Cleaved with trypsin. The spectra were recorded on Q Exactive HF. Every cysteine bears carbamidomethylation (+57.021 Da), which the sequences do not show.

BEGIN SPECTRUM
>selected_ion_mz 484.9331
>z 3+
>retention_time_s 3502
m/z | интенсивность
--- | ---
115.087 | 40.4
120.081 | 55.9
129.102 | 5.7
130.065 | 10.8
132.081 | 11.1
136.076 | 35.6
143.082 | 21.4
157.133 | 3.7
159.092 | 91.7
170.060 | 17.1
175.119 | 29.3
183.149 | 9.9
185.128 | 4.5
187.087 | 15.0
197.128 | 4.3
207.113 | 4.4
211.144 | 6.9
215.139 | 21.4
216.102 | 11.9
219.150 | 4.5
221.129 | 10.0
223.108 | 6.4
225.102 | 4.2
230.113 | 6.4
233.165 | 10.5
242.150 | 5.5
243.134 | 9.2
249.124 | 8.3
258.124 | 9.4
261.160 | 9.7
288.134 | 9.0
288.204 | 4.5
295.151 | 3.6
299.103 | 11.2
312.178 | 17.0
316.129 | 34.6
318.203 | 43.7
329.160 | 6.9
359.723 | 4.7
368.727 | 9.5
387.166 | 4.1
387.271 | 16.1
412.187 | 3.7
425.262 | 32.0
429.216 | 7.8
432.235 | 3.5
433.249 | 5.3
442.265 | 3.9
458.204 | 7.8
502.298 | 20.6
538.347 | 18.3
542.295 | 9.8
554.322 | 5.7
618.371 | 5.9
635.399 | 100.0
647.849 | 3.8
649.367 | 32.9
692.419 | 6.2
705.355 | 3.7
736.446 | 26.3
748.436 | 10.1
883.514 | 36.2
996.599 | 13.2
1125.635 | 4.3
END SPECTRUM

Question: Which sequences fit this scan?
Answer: TQIQAYVFDVIR - 99%

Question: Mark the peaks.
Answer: 120.081 is immonium F, 136.076 is immonium Y, 175.119 is y1, 230.113 is b2, 288.204 is y2, 387.271 is y3, 502.298 is y4, 542.295 is b5, 649.367 is y5, 705.355 is b6, 748.436 is y6

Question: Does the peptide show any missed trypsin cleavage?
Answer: No missed cleavages.

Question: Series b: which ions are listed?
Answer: b2, b5 and b6.

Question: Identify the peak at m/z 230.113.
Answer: Ion b2 is the peak at m/z 230.113: the first 2 residues (TQ), charge 1+.

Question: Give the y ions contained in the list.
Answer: y1, y2, y3, y4, y5 and y6.